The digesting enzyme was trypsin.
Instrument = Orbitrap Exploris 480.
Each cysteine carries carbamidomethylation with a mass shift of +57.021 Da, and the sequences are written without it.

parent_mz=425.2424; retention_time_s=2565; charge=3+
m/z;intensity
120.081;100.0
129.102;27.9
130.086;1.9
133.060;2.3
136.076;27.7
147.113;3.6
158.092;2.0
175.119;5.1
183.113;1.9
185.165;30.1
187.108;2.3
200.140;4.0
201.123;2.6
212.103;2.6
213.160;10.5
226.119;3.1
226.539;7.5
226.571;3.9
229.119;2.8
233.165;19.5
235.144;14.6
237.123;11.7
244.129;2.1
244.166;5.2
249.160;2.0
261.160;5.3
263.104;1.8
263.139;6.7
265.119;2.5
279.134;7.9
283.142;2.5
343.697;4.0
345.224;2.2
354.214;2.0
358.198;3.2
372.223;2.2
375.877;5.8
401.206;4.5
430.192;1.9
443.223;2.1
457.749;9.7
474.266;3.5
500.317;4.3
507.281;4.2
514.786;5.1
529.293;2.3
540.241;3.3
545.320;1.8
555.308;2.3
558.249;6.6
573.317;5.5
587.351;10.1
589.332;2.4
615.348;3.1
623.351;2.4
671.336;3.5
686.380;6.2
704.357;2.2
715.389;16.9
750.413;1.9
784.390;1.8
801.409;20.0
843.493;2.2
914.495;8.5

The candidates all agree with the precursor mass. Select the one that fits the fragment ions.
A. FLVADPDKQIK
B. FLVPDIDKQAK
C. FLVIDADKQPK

Answer: C
In terms of matched b and y ions, the counts are 5 for A, 6 for B and 13 for C.

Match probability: 99%
Fragment assignments: 120.08 F immonium, 129.10 y1-18, 130.09 y1-17, 147.11 y1, 185.17 int. LV-28, 201.12 int. ID-28, 213.16 int. LV, 226.12 int. QP, 229.12 int. ID, 233.17 a2, 244.13 int. DK, 244.17 y2, 261.16 b2, 343.70 y6(2+), 354.21 y3-18, 372.22 y3, 401.21 y7(2+), 430.19 int. DADK, 443.22 int. ADKQ, 457.75 y8(2+), 500.32 y4, 507.28 y9(2+), 555.31 b10-18(2+), 615.35 y5, 686.38 y6, 784.39 y7-17, 801.41 y7, 914.50 y8